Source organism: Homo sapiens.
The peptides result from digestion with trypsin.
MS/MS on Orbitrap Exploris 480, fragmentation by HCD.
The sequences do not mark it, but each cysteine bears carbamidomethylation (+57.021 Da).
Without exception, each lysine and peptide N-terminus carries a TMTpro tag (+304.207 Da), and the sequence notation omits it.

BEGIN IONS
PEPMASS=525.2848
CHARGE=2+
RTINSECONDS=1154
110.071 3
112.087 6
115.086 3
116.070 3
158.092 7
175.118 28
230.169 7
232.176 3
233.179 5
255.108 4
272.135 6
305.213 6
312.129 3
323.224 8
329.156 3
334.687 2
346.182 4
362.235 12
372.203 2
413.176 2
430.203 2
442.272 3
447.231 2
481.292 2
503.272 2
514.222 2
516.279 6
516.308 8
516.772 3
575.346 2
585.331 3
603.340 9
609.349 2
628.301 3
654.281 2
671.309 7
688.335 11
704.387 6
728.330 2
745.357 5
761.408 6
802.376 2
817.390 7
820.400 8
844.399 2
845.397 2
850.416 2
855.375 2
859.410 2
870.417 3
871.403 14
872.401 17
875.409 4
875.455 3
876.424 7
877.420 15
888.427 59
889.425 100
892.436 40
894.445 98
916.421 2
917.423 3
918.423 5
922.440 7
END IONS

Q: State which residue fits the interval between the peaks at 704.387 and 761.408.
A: Delta = 57.021; match: glycine (G) (residue mass 57.021).

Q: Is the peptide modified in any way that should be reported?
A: Modifications to report: none.

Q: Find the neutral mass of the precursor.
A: Evaluating 2 × (m/z − 1.00728) gives 1048.555 Da.

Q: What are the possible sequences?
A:
  GPGSTGNR, probability 99%

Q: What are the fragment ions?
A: 112.087 (imm(R-NH3)); 158.092 (y1-NH3); 175.118 (y1); 272.135 (y2-NH3); 305.213 (tag ion); 329.156 (y3-NH3); 346.182 (y3); 362.235 (b1); 430.203 (y4-NH3); 447.231 (y4); 514.222 (PGSTGN internal); 516.279 (parent-H2O^2); 516.308 (b3); 516.772 (parent-NH3^2); 575.346 (a4); 585.331 (b4-H2O); 603.340 (b4); 671.309 (y7-NH3); 688.335 (y7); 704.387 (b5); 761.408 (b6); 875.455 (b7)

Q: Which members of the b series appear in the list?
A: b1, b3, b4, b5, b6 and b7.

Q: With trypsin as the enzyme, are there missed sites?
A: It has none.

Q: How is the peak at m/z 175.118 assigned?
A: m/z 175.118 is labelled y1, which refers to the last residue (R), charge 1+.

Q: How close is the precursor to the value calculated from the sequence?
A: The mass error is -3.4 ppm, as the calculated m/z is 525.2866.